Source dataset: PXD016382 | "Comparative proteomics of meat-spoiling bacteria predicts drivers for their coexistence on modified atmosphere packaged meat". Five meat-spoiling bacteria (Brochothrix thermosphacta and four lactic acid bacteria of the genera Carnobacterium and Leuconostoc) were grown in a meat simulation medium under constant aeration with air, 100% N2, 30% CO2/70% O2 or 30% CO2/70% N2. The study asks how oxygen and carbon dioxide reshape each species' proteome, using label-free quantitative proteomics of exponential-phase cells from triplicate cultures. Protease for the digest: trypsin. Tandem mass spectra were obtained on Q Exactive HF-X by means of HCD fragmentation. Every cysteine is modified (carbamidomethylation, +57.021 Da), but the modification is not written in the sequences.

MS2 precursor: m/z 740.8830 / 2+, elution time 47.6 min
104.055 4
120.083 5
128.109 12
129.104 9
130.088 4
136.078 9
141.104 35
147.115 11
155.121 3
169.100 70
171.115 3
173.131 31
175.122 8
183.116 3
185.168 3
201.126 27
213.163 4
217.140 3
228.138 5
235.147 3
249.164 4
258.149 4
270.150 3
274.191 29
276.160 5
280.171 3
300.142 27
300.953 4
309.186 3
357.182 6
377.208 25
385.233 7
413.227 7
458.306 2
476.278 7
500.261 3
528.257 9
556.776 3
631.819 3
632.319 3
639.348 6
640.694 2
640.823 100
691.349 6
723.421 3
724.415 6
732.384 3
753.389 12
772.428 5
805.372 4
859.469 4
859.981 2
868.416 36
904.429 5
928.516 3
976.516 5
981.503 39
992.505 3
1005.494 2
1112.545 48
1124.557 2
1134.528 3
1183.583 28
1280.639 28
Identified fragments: 147.115 y1 +K; 276.160 y2 +E; 377.208 y3 +T; 476.278 y4 +V; 639.348 y5 +Y; 753.389 y6 +N; 868.416 y7 +D; 981.503 y8 +L; 1112.545 y9 +M; 556.776 y9++; 1183.583 y10 +A; 1280.639 y11 +P; 640.823 y11++; 691.349 y12++ +T; 201.126 b2 +VT; 500.261 b5 +PAM; 1005.494 b9; 129.104 y1-H2O; 130.088 y1-NH3; 258.149 y2-H2O; 631.819 y11-H2O++; 183.116 b2-H2O; 280.171 b3-H2O; 173.131 a2; 141.104 internal PA-CO; 169.100 internal PA; 270.150 internal TPA; 300.142 internal PAM; 413.227 internal PAML; 528.257 internal PAMLD; 104.055 Imm-M; 136.078 Imm-Y; 632.319 y11-H2O++ isotope
Best match: VTPAMLDNYVTEK (prob. 99%)
Calculated mass: 1479.7279 Da | Precursor mass error: +15.9 ppm | Backbone bonds with an ion: 12 of 12 | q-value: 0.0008 | Precursor neutral mass: 1479.751 Da | Order taken from the database: none